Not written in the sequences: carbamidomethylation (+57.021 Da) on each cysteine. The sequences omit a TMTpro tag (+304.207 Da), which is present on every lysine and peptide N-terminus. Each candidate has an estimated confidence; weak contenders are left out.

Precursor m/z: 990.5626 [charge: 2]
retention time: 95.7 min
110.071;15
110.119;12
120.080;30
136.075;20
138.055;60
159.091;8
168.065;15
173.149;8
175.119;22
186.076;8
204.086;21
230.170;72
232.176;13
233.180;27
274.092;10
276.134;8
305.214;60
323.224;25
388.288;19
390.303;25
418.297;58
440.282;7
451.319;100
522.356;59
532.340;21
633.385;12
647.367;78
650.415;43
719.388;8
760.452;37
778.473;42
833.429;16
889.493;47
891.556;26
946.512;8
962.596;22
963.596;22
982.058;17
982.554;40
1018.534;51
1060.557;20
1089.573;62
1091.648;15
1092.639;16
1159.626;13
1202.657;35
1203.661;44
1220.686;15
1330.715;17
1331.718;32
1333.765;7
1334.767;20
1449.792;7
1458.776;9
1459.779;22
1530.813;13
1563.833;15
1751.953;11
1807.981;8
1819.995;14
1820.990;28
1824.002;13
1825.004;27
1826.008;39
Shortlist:
* LNDLEEALQQAK	99%
Mods: only the fixed ones | Calculated mass: 1979.1185 Da | Precursor mass error: -3.9 ppm | Intensity explained: 54% | Bonds covered: 11 of 11 | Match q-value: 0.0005 | Protein's organism: Homo sapiens | Measured neutral mass: 1979.111 Da
Ions assigned: {"451.319": "y1", "647.367": "b3", "1089.573": "b7", "305.214": "tag ion", "522.356": "y2", "418.297": "b1", "1018.534": "b6", "889.493": "b5", "1203.661": "y8-17", "650.415": "y3", "778.473": "y4", "760.452": "b4", "1202.657": "b8", "891.556": "y5", "390.303": "a1", "963.596": "y6 M+1", "962.596": "y6", "532.340": "b2", "1330.715": "b9", "982.058": "p-17^2+", "1220.686": "y8", "633.385": "y3-17", "1458.776": "b10", "1333.765": "y9"}

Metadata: The sample was taken from Homo sapiens. Digestion protease: trypsin. MS/MS on Orbitrap Exploris 480, fragmentation by HCD.